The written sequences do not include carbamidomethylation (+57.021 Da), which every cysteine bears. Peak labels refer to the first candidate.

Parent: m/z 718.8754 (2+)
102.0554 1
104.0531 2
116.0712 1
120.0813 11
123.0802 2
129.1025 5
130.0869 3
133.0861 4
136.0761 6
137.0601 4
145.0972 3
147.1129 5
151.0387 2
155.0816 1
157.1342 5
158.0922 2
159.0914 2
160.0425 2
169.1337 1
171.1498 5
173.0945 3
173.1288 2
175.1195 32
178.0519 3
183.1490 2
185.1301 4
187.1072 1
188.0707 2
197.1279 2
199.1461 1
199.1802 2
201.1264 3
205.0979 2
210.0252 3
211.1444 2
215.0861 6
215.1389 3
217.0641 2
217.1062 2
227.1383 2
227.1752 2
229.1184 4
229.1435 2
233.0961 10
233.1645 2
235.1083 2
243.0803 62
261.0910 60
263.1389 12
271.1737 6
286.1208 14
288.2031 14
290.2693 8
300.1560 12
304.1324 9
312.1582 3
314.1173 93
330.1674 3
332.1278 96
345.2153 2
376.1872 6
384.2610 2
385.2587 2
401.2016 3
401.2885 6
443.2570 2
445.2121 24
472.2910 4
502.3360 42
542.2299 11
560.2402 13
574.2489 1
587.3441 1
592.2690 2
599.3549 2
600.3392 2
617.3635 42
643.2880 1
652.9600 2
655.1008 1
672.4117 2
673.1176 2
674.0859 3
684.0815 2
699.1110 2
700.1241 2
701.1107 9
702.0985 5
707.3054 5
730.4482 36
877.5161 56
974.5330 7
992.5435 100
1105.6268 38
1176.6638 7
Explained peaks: y1 +R = 175.1195; y2 +I = 288.2031; y3 +L = 401.2885; y4 +T = 502.3360; y5 +D = 617.3635; y6 +I = 730.4482; y7 +F = 877.5161; y8 +D = 992.5435; y9 +L = 1105.6268; y10 +A = 1176.6638; b1 +[Formyl]-M = 160.0425; b2 +T = 261.0910; b3 +A = 332.1278; b4 +L = 445.2121; b5 +D = 560.2402; b6 +F = 707.3054; y1-NH3 = 158.0922; y2-NH3 = 271.1737; y3-NH3 = 384.2610; y5-H2O = 599.3549; y5-NH3 = 600.3392; y8-H2O = 974.5330; b2-H2O = 243.0803; b3-H2O = 314.1173; b5-H2O = 542.2299; a2 = 233.0961; a3 = 304.1324; int. AL-CO = 157.1342; int. AL = 185.1301; int. TL-H2O = 197.1279; int. LI-CO = 199.1802; int. TL = 215.1389; int. LI = 227.1752; int. LD = 229.1184; int. ALD = 300.1560; int. IDT-H2O = 312.1582; int. IDT = 330.1674; int. LDF = 376.1872; int. TALD = 401.2016; imm M = 104.0531; imm F = 120.0813
Candidate peptides:
* [Formyl]-MTALDFIDTLIR (probable, 85%)
Formula: C64H105N15O20S
Explained intensity: 83%
Bonds covered: 11 of 11
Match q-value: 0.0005
Taxon: Sordaria macrospora
Order not shown by the fragments: none

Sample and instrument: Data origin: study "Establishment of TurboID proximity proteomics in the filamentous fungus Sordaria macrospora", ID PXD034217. Material from Sordaria macrospora was analysed. The study establishes TurboID-based proximity labeling (BioID) in the filamentous fungus Sordaria macrospora, using the STRIPAK complex interactor SCI1 as bait. Four biological replicates of a deletion strain complemented with SCI1-TurboID and four of a control strain expressing free TurboID were biotin-boosted, and biotinylated proteins were affinity-enriched and quantified label-free. Experimental condition: material: mycelium; medium: Sordaria Westergaard's medium with 50 nM biotin and 40 mg/L arginine; time: 4 days growth; treatment: biotin boost 10 µM, 30 min; extract: biotin affinity purification (Strep-Tactin). Proteolytic enzyme: trypsin. Mass spectrometer: Q Exactive HF. The peak lists were processed by MaxQuant, which moves fragments of known charge to their 1+ m/z.